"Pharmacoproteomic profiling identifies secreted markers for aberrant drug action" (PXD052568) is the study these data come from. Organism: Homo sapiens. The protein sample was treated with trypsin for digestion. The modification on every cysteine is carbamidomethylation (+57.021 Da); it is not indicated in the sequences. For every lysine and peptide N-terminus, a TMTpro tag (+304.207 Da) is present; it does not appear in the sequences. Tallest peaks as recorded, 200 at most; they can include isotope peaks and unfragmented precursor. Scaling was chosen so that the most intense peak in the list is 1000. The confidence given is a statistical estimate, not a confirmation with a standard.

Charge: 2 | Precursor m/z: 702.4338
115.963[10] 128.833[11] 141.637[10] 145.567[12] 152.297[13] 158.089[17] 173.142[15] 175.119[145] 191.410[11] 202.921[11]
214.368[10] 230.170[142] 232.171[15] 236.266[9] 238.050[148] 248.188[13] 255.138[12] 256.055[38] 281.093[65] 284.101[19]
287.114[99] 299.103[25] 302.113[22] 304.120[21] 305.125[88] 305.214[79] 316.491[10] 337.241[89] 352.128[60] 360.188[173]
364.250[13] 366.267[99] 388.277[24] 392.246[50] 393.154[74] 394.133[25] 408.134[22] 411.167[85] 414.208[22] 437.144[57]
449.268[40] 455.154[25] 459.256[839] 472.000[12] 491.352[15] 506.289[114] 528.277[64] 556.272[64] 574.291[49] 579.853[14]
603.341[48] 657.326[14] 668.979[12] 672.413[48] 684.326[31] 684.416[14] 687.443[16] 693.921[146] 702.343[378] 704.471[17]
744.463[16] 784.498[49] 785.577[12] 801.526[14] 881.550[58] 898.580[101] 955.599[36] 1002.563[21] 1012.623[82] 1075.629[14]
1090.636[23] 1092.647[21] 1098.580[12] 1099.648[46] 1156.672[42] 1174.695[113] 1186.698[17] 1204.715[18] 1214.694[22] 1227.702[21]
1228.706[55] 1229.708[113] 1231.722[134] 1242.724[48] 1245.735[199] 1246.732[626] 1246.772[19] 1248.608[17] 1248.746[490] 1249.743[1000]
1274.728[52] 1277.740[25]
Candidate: SGGPPPKR
Conf.: strong, 90%
Mods: only the fixed ones | Calculated mass: 1402.8542 Da | Mass error: -0.8 ppm | Intensity explained: 14% | Bond coverage: 6 of 7 | Observed mass: 1402.853 Da
Ion assignments: 175.119 y1 +R; 704.471 y3 +PK; 801.526 y4 +P; 898.580 y5 +P; 955.599 y6 +G; 1012.623 y7 +G; 392.246 b1 +S; 449.268 b2 +G; 506.289 b3 +G; 603.341 b4 +P; 687.443 y3-NH3; 784.498 y4-NH3; 881.550 y5-NH3; 364.250 a1; 693.921 p-NH3(2+); 305.214 tag ion